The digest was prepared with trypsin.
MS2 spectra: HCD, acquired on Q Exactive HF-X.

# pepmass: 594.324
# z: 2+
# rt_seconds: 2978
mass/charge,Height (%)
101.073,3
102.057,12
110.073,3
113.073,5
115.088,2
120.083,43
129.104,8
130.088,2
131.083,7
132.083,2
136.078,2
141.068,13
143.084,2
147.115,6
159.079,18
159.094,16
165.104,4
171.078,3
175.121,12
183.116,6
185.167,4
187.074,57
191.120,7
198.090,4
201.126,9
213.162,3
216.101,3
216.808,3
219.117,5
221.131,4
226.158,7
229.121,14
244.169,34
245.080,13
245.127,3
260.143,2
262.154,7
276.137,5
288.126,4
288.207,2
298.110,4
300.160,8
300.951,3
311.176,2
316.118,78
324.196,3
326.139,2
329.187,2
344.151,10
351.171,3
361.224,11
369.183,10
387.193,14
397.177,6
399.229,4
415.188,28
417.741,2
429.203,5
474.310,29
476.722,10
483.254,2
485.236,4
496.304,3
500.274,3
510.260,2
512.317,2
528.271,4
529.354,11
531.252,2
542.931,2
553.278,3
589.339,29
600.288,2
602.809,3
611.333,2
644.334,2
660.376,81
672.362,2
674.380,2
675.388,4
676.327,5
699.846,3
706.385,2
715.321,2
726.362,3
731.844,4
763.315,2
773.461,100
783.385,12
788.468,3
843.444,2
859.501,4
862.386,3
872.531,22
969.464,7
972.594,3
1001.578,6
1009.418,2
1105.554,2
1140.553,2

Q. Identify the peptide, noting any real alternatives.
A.
* ADEVIADIVSR (confidence 0.99)

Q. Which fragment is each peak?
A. 102.057 imm. E | 159.079 a2 | 175.121 y1 | 185.167 int. VI-CO | 187.074 b2 | 201.126 int. EV-CO | 213.162 int. VI | 229.121 int. EV | 245.080 int. DE | 245.127 y2-NH3 | 262.154 y2 | 288.126 a3 | 298.110 b3-H2O | 300.160 int. IAD | 316.118 b3 | 326.139 int. DEV-H2O | 344.151 int. DEV | 361.224 y3 | 387.193 a4 | 397.177 b4-H2O | 399.229 int. VIAD | 415.188 b4 | 474.310 y4 | 500.274 a5 | 510.260 b5-H2O | 528.271 b5 | 589.339 y5 | 660.376 y6 | 773.461 y7 | 872.531 y8 | 1001.578 y9